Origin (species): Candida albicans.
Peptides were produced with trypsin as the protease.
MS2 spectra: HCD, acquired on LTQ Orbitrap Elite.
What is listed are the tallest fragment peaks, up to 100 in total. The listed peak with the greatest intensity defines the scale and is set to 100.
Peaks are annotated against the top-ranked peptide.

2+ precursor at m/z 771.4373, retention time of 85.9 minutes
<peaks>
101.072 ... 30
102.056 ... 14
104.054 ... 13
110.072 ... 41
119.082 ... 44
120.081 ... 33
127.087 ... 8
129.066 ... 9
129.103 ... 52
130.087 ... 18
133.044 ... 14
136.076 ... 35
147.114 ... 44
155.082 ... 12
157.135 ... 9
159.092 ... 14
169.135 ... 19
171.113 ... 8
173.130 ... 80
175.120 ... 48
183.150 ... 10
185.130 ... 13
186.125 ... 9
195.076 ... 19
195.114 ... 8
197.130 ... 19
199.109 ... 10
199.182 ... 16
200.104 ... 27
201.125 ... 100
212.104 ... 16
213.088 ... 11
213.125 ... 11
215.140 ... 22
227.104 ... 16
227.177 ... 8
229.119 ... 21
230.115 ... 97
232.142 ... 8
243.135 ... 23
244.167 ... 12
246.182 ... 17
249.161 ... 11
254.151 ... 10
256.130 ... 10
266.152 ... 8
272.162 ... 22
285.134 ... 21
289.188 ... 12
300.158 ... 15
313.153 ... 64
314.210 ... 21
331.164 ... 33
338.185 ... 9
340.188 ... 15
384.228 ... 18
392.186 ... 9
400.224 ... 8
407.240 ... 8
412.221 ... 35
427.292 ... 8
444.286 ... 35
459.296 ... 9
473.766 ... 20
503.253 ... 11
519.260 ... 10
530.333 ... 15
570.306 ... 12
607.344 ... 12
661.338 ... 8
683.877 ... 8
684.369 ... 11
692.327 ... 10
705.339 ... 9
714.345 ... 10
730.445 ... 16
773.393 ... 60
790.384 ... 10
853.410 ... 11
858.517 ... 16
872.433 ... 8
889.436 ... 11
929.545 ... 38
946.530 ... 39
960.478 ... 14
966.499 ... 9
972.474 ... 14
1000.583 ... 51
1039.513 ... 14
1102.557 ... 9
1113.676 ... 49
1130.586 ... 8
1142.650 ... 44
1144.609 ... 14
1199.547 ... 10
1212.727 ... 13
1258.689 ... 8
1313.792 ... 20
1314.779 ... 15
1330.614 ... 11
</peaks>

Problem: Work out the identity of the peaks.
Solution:
ion	m/z
y1	147.11
y2	246.18
y4	444.29
y5	607.34
y8	946.53
y8(2+)	473.77
y10	1142.65
b2	201.13
b3	272.16
b4	400.22
y1-18	129.10
y1-17	130.09
b3-18	254.15
a2	173.13
a3	244.17
int. PEI	340.19
int. PEIY	503.25
imm. Q	101.07
imm. E	102.06
imm. Y	136.08

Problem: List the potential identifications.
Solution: SIAQPVPEIYPTVK
Conf.: 99%

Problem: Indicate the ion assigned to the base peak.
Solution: Peak at m/z 201.125, assigned b2: the first 2 residues (SI), charge 1+.

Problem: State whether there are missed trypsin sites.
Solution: Count: 0.